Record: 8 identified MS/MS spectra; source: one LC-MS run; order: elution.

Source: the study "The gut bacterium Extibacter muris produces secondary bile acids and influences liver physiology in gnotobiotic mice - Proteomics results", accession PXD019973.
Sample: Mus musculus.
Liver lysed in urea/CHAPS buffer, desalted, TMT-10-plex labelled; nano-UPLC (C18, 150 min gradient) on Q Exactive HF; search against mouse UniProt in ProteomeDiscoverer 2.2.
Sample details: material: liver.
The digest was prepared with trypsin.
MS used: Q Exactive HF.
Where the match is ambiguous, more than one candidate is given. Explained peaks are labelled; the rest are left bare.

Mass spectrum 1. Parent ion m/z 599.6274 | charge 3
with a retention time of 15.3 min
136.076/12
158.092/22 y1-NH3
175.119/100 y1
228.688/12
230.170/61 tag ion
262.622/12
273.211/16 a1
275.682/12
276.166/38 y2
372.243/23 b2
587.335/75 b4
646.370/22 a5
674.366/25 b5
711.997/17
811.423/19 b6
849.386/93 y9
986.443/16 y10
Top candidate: (tmt)-AATNSHHGGAGAMETR, probability 90%
Elemental formula: C69[13C]4H118N25[15N]O25S
Calculated mass: 1795.8587 Da
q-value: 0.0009
From protein: Bcl2-associated agonist of cell death (Bad, Q61337)
Position in protein: 92-107

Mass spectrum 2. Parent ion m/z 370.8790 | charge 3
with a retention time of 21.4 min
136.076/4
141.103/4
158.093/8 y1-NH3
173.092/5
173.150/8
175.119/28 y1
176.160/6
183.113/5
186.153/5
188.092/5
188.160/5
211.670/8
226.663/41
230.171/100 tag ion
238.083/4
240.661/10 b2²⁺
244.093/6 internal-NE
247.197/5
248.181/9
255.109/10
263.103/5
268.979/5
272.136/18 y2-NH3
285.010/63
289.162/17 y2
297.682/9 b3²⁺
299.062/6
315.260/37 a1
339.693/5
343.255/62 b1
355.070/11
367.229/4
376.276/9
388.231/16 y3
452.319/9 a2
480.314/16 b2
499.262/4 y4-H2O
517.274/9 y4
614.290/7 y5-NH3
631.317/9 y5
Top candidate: (tmt)-LHNEVNR, probability 99%
Elemental formula: C44[13C]4H80N15[15N]O14
Calculated mass: 1109.6144 Da
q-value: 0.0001

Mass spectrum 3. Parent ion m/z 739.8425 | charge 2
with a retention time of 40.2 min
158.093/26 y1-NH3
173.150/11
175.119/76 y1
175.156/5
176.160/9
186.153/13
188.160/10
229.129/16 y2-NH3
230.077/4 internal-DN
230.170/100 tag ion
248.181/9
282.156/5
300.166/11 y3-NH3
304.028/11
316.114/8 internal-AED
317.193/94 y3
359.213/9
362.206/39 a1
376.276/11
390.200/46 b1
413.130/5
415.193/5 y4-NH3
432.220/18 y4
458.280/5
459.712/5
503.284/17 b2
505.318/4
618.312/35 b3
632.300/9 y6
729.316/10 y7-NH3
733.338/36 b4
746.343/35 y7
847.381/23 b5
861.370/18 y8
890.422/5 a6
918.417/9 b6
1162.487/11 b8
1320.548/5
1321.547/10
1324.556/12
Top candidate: (tmt)-C(cam)LDDNAEDAAR, probability 99%
Elemental formula: C55[13C]4H96N17[15N]O24S
Calculated mass: 1477.6670 Da
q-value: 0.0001
From protein: Cytochrome c oxidase assembly factor 6 homolog (Coa6, Q8BGD8)
Position in protein: 22-32

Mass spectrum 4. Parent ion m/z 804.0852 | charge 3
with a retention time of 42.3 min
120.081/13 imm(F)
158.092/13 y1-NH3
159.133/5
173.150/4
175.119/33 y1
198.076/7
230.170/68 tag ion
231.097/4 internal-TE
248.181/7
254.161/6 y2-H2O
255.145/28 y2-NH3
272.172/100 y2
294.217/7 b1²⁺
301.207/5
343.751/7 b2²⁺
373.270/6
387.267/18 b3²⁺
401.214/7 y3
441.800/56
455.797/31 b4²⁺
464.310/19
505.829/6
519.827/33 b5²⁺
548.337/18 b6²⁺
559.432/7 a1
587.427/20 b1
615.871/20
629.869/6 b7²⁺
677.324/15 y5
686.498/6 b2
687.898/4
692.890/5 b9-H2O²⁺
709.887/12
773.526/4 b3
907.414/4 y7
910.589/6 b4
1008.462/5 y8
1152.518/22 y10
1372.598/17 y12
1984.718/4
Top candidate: (tmt)-K(tmt)VSHQGYGSTTEFEEPR, probability 99%
Elemental formula: C100[13C]8H166N26[15N]2O34
Calculated mass: 2409.2330 Da
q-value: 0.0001
From protein: Alpha-2-macroglobulin receptor-associated protein (Lrpap1, P55302)
Position in protein: 243-259

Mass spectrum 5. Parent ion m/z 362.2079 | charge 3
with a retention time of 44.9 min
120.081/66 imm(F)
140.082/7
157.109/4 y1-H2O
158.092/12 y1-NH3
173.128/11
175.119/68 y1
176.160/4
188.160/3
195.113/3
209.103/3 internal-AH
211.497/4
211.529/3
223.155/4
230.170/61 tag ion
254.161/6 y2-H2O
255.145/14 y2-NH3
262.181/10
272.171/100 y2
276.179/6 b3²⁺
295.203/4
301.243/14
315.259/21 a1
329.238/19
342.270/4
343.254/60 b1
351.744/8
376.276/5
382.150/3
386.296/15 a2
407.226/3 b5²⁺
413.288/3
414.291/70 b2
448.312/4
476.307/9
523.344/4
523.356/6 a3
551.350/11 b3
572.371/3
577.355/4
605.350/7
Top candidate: (tmt)-LAHFDPR, probability 95%
Elemental formula: C47[13C]4H78N13[15N]O12
Calculated mass: 1083.6028 Da
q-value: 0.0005
From protein: Glycerol-3-phosphate dehydrogenase [NAD(+)], cytoplasmic (Gpd1, P13707)
Position in protein: 29-35

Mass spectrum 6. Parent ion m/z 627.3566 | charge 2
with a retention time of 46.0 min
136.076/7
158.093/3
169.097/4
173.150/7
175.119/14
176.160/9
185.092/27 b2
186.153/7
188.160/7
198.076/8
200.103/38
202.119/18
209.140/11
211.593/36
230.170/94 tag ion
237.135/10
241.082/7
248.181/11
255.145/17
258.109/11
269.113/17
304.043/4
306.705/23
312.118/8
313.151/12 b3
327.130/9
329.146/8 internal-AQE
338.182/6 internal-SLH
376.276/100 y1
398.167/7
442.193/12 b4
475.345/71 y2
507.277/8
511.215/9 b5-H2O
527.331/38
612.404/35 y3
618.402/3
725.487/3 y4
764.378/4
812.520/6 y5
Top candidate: (ac)-AAQESLHVK(tmt), probability 99%
Elemental formula: C52[13C]4H93N14[15N]O17
Calculated mass: 1252.6978 Da
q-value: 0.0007
From protein: L-serine dehydratase/L-threonine deaminase (Sds, Q8VBT2)
Position in protein: 2-10

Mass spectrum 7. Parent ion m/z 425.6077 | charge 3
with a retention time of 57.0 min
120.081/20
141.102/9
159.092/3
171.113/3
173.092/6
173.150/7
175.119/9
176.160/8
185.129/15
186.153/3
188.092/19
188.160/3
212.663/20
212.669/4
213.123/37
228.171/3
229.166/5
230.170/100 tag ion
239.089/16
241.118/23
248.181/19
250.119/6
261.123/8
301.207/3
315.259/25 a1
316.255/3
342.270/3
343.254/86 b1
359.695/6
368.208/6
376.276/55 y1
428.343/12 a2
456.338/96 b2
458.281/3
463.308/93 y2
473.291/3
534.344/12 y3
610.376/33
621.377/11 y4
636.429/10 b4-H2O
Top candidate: (tmt)-IIPTSASK(tmt), probability 99%
Elemental formula: C52[13C]8H105N11[15N]2O16
Calculated mass: 1273.8011 Da
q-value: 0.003
From protein: Vesicle-associated membrane protein-associated protein B (Vapb, Q9QY76)
Position in protein: 140-147

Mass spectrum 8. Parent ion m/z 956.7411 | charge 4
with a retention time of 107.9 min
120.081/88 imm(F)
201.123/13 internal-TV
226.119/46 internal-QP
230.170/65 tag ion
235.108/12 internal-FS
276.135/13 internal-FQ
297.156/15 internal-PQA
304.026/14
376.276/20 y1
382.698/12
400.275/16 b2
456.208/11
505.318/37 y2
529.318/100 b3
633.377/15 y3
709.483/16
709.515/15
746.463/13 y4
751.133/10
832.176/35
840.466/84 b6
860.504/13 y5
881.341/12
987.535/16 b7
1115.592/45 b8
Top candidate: (tmt)-GLEPVDFQPQAGFAADGVESGTVFSDINLQEK(tmt), probability 90%
Elemental formula: C165[13C]8H265N39[15N]2O56
Calculated mass: 3822.9358 Da
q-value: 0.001
From protein: CXXC motif containing zinc binding protein (Czib, Q8BHG2)
Position in protein: 104-135